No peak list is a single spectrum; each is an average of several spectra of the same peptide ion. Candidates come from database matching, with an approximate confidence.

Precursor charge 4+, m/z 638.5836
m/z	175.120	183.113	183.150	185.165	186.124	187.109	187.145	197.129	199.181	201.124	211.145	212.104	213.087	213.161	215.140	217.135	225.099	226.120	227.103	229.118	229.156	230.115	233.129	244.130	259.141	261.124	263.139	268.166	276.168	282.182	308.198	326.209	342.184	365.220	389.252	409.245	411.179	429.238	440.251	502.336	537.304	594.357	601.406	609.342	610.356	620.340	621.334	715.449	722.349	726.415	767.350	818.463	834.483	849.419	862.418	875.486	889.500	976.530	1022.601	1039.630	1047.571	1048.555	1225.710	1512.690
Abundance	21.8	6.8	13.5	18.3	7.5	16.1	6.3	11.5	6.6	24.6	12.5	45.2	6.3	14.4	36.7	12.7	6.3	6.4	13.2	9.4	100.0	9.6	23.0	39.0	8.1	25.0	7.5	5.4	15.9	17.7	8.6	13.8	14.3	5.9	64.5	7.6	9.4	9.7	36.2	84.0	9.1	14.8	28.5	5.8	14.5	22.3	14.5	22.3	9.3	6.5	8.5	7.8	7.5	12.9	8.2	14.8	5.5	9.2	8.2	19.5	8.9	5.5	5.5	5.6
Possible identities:
#1 LSVEWMNELSHWPNLNVLLTR 99%
Formula: C116H179N31O32S | Theoretical neutral mass: 2550.3053 Da | Bond coverage: 10 of 20 | Taxon: Escherichia coli
What each peak is:
y1: 175.120
b2-H2O: 183.113
y3-H2O++: 186.124
b2: 201.124
y2-NH3: 259.141
y2: 276.168
b3-H2O: 282.182
int NLN: 342.184
y3: 389.252
int SHW: 411.179
b4: 429.238
y4: 502.336
y5: 601.406
y6: 715.449
y9-NH3: 1022.601
y9: 1039.630
y10: 1225.710
b12: 1512.690

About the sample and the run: The sample was prepared from Escherichia coli. Fragmentation was carried out by HCD.